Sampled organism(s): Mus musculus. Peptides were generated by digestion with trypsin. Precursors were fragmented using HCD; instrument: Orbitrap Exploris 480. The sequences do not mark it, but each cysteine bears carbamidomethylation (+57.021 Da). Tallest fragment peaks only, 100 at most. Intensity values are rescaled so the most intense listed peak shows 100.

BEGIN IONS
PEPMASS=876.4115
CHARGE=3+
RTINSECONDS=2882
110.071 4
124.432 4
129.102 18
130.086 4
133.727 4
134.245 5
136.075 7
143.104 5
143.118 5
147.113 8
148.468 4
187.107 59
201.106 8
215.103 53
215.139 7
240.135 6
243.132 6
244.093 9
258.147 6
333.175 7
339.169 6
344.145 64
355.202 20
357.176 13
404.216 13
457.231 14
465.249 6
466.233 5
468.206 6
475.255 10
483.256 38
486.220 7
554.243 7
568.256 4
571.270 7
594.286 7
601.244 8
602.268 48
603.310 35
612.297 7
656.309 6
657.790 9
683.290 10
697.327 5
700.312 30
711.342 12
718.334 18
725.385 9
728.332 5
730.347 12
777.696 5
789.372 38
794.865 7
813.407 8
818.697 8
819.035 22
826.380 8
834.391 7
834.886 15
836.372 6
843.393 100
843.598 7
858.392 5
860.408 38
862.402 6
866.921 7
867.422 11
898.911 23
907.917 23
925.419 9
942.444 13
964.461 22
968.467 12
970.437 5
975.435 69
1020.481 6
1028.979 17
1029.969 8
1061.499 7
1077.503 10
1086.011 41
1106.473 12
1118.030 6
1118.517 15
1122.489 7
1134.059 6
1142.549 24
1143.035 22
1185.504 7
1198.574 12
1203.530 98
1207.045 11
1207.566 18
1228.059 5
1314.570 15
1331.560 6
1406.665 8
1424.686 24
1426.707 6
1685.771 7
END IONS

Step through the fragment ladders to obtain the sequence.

The precursor ion at m/z 876.4115 carries charge 3+, so its neutral mass is 2626.213 Da.

y ladder, read from the C-terminal end, beginning with water plus a proton (19.018):
y1 147.113: +128.095 = K
y(n) 333.175: +186.062 = a gap that fits W, or A + D, or E + G (order open)
y(n) 404.216: +71.041 = A
y(n) 475.255: +71.039 = A
y(n) 603.310: +128.055 = a gap that fits Q, or A + G (order open)
y(n) 718.334: +115.024 = D
y(n) 789.372: +71.038 = A
y(n) 860.408: +71.036 = A
y(n) 975.435: +115.027 = a gap consistent with D
y(n) 1106.473: +131.038 = M
y(n) 1203.530: +97.057 = P
y(n) 1685.771: +482.241 = a gap (residues unknown)
Interval from the last y ion to the full peptide (MH+): 941.45 = a gap (residues unknown)

Reading the b ions from the N-terminus, with a proton (1.007) as the start:
b2 215.103: +214.096 = a gap that fits D + V (order open)
b3 344.145: +129.042 = E
b4 457.231: +113.086 = L/I
b5 571.270: +114.039 = N
b6 700.312: +129.042 = E
b7 813.407: +113.095 = L/I
b8 942.444: +129.037 = E
b(n) 1424.686: +482.242 = a gap (residues unknown)

That gives [gap 214.096]ELNELE[gap 482.242]PM[gap 115.027]AAD[gap 128.055]AA[gap 186.062]K; these steps do not settle the rest. L is written for L/I.

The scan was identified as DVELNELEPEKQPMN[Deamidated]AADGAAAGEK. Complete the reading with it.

214.096: DV, 214.095 by calculation
482.242: PEKQ, 482.249 by calculation
115.027: N[Deamidated], 115.027 by calculation
128.055: GA, 128.059 by calculation
186.062: GE, 186.064 by calculation
The peptide's calculated mass is 2626.207 Da.

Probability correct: 99%
Peaks accounted for: 147.113 y1, 333.175 y3, 404.216 y4, 475.255 y5, 603.310 y7, 718.334 y8, 789.372 y9, 860.408 y10, 975.435 y11, 1106.473 y12, 1203.530 y13, 602.268 y13 2+, 730.347 y15 2+, 794.865 y16 2+, 1685.771 y17, 843.393 y17 2+, 907.917 y18 2+, 964.461 y19 2+, 1028.979 y20 2+, 1086.011 y21 2+, 1142.549 y22 2+, 1207.045 y23 2+, 215.103 b2, 344.145 b3, 457.231 b4, 571.270 b5, 700.312 b6, 813.407 b7, 942.444 b8, 1424.686 b12, 129.102 y1-H2O, 130.086 y1-NH3, 258.147 y2-H2O, 1185.504 y13-H2O, 1314.570 y14-NH3, 657.790 y14-NH3 2+, 834.391 y17-H2O 2+, 834.886 y17-NH3 2+, 898.911 y18-H2O 2+, 1020.481 y20-NH3 2+, 1077.503 y21-NH3 2+, 554.243 b5-NH3, 683.290 b6-NH3, 925.419 b8-NH3, 1406.665 b12-H2O, 187.107 a2, 215.139 internal-EL-CO, 243.132 internal-EL, 244.093 internal-NE, 339.169 internal-ELN-H2O, 357.176 internal-ELN, 483.256 internal-PEKQ, 486.220 internal-ELNE